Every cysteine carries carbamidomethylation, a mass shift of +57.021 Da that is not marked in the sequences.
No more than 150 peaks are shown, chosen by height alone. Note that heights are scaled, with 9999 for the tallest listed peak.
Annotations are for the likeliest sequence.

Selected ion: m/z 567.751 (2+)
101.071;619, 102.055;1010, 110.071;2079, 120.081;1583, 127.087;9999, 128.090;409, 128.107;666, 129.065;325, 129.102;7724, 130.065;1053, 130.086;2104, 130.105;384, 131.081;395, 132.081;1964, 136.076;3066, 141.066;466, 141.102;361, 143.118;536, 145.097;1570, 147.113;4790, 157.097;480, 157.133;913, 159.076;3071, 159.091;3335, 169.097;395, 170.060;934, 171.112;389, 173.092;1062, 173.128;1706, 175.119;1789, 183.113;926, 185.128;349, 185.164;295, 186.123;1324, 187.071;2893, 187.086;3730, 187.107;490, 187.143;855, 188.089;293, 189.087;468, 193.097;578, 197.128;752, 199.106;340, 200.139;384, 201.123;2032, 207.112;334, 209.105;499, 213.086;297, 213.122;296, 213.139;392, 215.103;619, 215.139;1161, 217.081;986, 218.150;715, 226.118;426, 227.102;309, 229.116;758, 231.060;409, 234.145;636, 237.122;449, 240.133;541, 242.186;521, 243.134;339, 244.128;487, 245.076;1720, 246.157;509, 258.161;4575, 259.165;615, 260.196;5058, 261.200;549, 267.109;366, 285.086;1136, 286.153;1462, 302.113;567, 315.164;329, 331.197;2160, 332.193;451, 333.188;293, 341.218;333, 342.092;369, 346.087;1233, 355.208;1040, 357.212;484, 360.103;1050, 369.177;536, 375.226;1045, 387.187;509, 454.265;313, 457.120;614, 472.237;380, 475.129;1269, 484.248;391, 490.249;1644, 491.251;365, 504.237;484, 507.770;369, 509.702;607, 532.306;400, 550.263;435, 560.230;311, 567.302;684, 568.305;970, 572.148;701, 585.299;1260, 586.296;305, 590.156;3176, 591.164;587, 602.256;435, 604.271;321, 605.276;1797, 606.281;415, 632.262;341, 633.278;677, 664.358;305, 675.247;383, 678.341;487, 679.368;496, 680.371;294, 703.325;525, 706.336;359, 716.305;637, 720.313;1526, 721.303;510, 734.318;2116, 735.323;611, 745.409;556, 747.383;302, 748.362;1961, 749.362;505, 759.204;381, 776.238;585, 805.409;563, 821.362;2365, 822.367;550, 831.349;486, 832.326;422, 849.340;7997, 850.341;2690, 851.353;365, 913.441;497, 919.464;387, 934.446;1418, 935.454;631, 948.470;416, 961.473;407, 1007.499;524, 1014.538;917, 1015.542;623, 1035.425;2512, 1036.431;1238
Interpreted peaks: 102.055 (imm E); 129.102 (y_1-H2O+); 130.086 (y_1-NH3+); 130.105 (y_1-H2O+ M+1); 147.113 (y_1+); 159.091 (imm W); 242.186 (y_2-H2O+); 258.161 (a_2+); 259.165 (a_2+ M+1); 260.196 (y_2+); 261.200 (y_2+ M+1); 286.153 (b_2+); 342.092 (int. DED-H2O); 346.087 (int. DDD); 357.212 (y_3-H2O+); 360.103 (int. DED); 375.226 (y_3+); 472.237 (y_4-H2O+); 475.129 (int. DEDD); 490.249 (y_4+); 491.251 (y_4+ M+1); 509.702 (y_8-NH3++); 605.276 (y_5+); 606.281 (y_5+ M+1); 716.305 (y_6-H2O+); 734.318 (y_6+); 735.323 (y_6+ M+1); 832.326 (y_7-NH3+); 849.340 (y_7+); 850.341 (y_7+ M+1); 1035.425 (y_8+); 1036.431 (y_8+ M+1)
ID: VWDEDDDIK (confident)
Mods: none | Elemental formula: C49H71N11O20 | Calculated monoisotopic mass: 1133.4877 Da | Matched intensity: 37% | Bonds covered: 8 of 8 | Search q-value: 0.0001 | Precursor neutral mass: 1133.487 Da | Residues the ladder does not order: none
Likely interfering peptide: DAVTYTEHAK, charge 2, m/z 567.78; its peaks: 187.071 (b_2+); 218.150 (y_2+); 355.208 (y_3+); 387.187 (b_4+); 484.248 (y_4+); 585.299 (y_5+); 748.362 (y_6+); 948.470 (y_8+)

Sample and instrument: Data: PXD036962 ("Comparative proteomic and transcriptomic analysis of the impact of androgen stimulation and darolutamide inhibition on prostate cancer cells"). The sample derives from Homo sapiens. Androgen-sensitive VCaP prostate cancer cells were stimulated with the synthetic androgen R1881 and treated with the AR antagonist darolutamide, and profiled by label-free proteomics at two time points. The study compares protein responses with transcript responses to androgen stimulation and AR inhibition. VCaP cells lysed in 5% SDS, trypsin digestion (S-trap), high-pH reverse phase fractionation into 6 fractions, 2 h nanoLC-MS/MS on Q Exactive Plus, label-free quantification with MaxQuant. Sample details: strain: VCaP; material: prostate cancer cell line. Proteins were subjected to digestion with trypsin. Fragmentation was carried out by HCD, with Q Exactive Plus as the instrument.